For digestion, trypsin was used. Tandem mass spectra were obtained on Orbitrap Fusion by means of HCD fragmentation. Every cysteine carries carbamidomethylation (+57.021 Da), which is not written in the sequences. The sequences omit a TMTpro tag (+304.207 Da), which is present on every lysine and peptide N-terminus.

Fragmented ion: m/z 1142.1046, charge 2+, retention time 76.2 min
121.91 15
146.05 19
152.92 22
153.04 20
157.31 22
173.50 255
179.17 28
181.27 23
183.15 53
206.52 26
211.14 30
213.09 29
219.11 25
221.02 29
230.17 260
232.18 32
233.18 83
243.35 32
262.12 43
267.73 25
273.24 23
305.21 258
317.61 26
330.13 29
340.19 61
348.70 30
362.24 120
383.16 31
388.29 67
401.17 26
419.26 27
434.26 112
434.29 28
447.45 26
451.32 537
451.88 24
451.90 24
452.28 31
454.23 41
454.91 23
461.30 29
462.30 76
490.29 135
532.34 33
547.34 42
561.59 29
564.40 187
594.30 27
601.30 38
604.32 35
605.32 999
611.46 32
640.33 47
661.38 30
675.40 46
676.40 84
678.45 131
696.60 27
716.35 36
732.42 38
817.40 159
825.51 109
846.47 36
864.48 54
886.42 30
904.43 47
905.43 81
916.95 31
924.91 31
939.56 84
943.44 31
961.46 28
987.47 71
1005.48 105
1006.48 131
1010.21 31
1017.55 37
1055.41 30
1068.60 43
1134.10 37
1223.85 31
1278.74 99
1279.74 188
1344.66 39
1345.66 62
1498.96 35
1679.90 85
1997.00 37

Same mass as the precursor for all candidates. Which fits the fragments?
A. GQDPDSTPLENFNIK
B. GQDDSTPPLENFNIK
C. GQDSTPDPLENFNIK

A

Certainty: 99%
Peaks accounted for:
183.15 int(PL-CO)
211.14 int(PL)
213.09 int(DP)
262.12 int(NF)
305.21 tag ion
340.19 int(PLE)
362.24 b1
401.17 int(PDST)
434.29 y1-NH3
451.32 y1
454.23 int(PLEN)
462.30 a2
490.29 b2
564.40 y2
601.30 int(PLENF)
605.32 b3
678.45 y3
817.40 b5
825.51 y4
886.42 b6-H2O
904.43 b6
939.56 y5
987.47 b7-H2O
1005.48 b7
1006.48 b7+i
1068.60 y6
1278.74 y8
1344.66 b10
1345.66 b10+i